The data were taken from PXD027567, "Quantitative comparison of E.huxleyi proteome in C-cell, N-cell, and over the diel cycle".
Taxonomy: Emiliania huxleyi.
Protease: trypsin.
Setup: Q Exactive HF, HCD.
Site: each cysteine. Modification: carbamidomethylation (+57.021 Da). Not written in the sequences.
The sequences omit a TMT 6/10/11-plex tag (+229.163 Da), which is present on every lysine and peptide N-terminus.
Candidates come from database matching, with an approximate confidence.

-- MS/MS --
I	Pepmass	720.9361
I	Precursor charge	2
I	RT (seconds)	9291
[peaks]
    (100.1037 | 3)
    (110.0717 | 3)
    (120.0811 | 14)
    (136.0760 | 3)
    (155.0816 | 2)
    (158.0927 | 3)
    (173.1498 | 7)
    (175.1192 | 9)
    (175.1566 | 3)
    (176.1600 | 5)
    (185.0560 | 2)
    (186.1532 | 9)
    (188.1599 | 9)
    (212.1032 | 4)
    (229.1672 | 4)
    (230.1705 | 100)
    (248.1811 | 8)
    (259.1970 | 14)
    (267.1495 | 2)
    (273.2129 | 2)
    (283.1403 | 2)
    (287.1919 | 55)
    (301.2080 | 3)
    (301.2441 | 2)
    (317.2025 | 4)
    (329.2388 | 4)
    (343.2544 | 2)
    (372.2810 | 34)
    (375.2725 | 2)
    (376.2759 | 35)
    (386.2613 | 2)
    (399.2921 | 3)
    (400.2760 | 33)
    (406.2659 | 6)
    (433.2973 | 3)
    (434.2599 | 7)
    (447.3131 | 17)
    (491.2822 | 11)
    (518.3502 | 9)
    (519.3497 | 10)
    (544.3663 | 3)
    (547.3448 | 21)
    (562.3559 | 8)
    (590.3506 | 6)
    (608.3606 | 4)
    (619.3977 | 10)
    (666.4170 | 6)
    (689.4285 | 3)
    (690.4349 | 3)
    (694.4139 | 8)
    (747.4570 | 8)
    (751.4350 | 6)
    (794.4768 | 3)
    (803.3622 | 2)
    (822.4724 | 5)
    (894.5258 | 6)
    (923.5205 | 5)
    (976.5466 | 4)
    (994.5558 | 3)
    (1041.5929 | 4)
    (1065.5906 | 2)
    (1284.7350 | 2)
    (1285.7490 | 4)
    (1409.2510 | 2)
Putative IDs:
#1 GIFFGATAAK, probability 99%
Mods: only the fixed ones
Formula: C63[13C]8H111N13[15N]2O16
Theoretical neutral mass: 1439.8542 Da
Precursor error: +2.4 ppm
Share of listed intensity explained: 72%
Cleavages seen: 9 of 9
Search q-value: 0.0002
Precursor neutral mass: 1439.858 Da
Peak identities: y1 at 376.28; y2 at 447.31; y3 at 518.35; y4 at 619.40; y5 at 690.43; y6 at 747.46; y7 at 894.53; y8 at 1041.59; b1 at 287.19; b2 at 400.28; b3 at 547.34; b4 at 694.41; b5 at 751.44; b6 at 822.47; b7 at 923.52; b8 at 994.56; b9 at 1065.59; b8-H2O at 976.55; a1 at 259.20; a2 at 372.28; a3 at 519.35; a4 at 666.42; a6 at 794.48; immonium F at 120.08; whole tag at 230.17